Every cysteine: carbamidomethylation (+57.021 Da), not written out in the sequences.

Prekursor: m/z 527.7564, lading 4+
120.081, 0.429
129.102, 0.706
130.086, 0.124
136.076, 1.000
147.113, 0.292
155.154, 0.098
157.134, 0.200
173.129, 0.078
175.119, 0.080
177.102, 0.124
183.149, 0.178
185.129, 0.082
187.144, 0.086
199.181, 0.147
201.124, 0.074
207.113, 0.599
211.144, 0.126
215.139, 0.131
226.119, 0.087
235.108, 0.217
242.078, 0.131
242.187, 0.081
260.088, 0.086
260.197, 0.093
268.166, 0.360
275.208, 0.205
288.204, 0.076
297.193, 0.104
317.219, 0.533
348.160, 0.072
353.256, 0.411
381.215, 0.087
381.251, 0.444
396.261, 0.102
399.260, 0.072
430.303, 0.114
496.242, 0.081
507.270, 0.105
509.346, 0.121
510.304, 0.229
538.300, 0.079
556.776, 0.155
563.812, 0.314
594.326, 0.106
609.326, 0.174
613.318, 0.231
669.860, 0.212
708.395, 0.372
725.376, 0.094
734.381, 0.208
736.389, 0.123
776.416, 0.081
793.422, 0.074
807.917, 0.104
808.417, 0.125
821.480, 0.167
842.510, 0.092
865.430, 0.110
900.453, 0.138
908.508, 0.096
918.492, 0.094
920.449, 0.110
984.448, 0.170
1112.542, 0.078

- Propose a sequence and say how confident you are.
  AYGSDFEILKNM(+15.99)EGFDKK
Match confidence: very strong
Runners-up: none found

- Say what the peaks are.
  120.081 (imm(F)), 129.102 (y1-H2O), 130.086 (y1-NH3), 136.076 (imm(Y)), 147.113 (y1), 207.113 (a2), 235.108 (b2), 242.078 (internal GSD-H2O), 260.088 (internal GSD), 275.208 (y2), 556.776 (y9^2), 594.326 (y5), 613.318 (y10^2), 669.860 (y11^2), 725.376 (y12-H2O^2), 734.381 (y12^2), 807.917 (y13^2), 808.417 (y13^2 iso1), 865.430 (y14^2), 920.449 (y8-CH4SO), 984.448 (y8), 1112.542 (y9)

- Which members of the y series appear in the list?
  y1, y2, y5, y8, y9, y10, y11, y12, y13 and y14.

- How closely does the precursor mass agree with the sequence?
  Theoretical m/z 527.7556; mass error +1.6 ppm.